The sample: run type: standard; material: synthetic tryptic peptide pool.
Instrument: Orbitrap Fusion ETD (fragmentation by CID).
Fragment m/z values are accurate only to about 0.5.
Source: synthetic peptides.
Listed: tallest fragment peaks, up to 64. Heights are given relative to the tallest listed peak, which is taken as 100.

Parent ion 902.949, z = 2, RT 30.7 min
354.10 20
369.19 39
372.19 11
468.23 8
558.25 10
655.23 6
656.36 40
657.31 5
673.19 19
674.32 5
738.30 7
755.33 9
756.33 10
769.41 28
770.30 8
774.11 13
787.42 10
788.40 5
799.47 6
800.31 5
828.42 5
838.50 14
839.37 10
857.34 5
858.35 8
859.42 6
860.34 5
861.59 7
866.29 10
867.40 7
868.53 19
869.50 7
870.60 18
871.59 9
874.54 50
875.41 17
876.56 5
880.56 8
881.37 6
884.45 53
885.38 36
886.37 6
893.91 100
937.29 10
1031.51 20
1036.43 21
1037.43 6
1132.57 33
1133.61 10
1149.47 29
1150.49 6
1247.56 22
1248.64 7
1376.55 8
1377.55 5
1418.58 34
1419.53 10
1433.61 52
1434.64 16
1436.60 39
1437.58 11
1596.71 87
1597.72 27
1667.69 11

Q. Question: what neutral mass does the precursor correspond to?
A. Neutral mass: 1803.883 Da; formula: (m/z − 1.00728) × 2.

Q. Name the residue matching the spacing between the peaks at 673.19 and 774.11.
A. Observed 100.92, residue mass 101.05, matched to threonine (T).

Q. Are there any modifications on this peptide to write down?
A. None to report.

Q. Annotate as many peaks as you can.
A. 369.19 is y3 +PPR, 468.23 is y4 +V, 656.36 is y6 +ST, 769.41 is y7 +I, 868.53 is y8 +V, 1031.51 is y9 +Y, 1132.57 is y10 +T, 1247.56 is y11 +D, 1376.55 is y12 +E, 1433.61 is y13 +G, 1596.71 is y14 +Y, 1667.69 is y15 +A, 372.19 is b3 +HAY, 558.25 is b5 +GE, 673.19 is b6 +D, 774.11 is b7 +T, 937.29 is b8 +Y, 1036.43 is b9 +V, 1149.47 is b10 +I, 1436.60 is b13 +STV, 354.10 is b3-H2O, 655.23 is b6-H2O, 756.33 is b7-H2O, 1418.58 is b13-H2O, 893.91 is parent-H2O²⁺, 657.31 is y6 M+1, 674.32 is b6 M+1, 770.30 is y7 M+1, 869.50 is y8 M+1, 1037.43 is b9 M+1, 1133.61 is y10 M+1, 1150.49 is b10 M+1, 1248.64 is y11 M+1, 1377.55 is y12 M+1, 1419.53 is b13-H2O M+1, 1434.64 is y13 M+1, 1437.58 is b13 M+1, 1597.72 is y14 M+1

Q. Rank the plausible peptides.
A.
1. HAYGEDTYVISTVPPR [99%]

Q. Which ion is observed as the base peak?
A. m/z 893.91 corresponds to parent-H2O²⁺, i.e. the whole peptide after loss of water.